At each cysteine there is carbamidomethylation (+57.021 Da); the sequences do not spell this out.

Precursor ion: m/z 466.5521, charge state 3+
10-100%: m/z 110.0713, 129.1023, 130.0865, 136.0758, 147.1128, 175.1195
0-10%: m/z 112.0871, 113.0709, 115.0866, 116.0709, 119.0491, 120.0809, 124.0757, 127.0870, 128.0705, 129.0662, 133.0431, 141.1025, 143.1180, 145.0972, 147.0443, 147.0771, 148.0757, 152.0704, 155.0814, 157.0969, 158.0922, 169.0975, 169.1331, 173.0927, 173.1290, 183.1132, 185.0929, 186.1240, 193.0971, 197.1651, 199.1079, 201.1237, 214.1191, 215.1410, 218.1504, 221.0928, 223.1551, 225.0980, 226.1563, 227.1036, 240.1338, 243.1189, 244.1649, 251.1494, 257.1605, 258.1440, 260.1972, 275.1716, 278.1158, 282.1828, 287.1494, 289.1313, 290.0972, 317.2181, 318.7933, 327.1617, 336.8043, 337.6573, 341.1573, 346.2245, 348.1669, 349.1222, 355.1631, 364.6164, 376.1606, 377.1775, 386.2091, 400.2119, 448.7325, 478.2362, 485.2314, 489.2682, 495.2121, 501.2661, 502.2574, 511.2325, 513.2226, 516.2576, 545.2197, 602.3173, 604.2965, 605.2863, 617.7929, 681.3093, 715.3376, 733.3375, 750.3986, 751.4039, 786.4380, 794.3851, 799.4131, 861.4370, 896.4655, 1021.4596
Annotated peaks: 147.1128 y1+, 260.1972 y2+, 317.2181 y3+, 489.2682 y5+, 604.2965 y6+, 733.3375 y7+, 861.4370 y8+, 1021.4596 y9+, 511.2325 y9++, 617.7929 y12++, 221.0928 b2+, 278.1158 b3+, 377.1775 b4+, 129.1023 y1-H2O+, 130.0865 y1-NH3+, 715.3376 y7-H2O+, 193.0971 a2+, 214.1191 GGV internal, 133.0431 immonium C(cam), 136.0758 immonium Y
Peptide: YGGVCKEDGDGLK [99%]
Modified residues: only the fixed ones | Formula: C58H92N16O22S | Precursor error: +3.7 ppm | Cleavages seen: 11 of 12 | Residues the ladder does not order: G9-D10

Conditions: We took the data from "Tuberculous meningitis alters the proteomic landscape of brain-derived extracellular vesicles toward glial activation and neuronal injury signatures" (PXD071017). Source species: Oryctolagus cuniculus. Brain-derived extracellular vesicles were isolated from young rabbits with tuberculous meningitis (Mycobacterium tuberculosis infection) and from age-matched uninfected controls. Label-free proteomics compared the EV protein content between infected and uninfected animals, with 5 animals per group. Sample conditions: material: brain-derived extracellular vesicles. The digestion used trypsin. The experiment used Orbitrap Exploris 240 as its mass spectrometer.